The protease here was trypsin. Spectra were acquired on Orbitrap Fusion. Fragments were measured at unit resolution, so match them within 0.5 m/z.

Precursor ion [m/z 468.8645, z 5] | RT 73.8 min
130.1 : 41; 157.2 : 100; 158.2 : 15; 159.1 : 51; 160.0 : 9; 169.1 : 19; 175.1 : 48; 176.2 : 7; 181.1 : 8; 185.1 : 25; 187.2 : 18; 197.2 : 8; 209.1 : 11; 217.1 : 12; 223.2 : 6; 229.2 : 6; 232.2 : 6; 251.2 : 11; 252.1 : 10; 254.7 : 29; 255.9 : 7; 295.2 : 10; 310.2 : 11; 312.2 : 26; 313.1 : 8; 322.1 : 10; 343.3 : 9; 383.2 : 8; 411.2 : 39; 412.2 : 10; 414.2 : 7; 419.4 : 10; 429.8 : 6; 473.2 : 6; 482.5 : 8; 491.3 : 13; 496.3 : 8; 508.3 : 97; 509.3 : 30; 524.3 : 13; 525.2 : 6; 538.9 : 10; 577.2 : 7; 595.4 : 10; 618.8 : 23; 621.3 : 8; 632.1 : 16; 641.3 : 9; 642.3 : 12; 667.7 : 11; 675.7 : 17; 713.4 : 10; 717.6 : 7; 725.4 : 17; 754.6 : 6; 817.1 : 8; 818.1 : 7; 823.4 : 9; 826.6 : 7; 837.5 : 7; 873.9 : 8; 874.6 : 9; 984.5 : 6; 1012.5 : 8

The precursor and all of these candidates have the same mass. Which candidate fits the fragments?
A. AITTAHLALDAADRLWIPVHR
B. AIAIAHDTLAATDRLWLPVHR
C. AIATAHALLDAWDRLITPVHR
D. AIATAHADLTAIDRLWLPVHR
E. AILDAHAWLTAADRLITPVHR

The answer is A, AITTAHLALDAADRLWIPVHR. For the b and y ions, the match counts are 14 for A, 12 for B, 10 for C, 9 for D and 9 for E.

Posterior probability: 99%
Fragment ions: 175.1 = y1, 312.2 = y2, 411.2 = y3, 508.3 = y4, 254.7 = y4(2+), 621.3 = y5, 538.9 = y8(2+), 632.1 = y10(2+), 667.7 = y11(2+), 725.4 = y12(2+), 817.1 = y14(2+), 873.9 = y15(2+), 185.1 = b2, 595.4 = b6, 491.3 = y4-NH3, 157.2 = a2, 159.1 = W immonium, 412.2 = y3 13C, 509.3 = y4 13C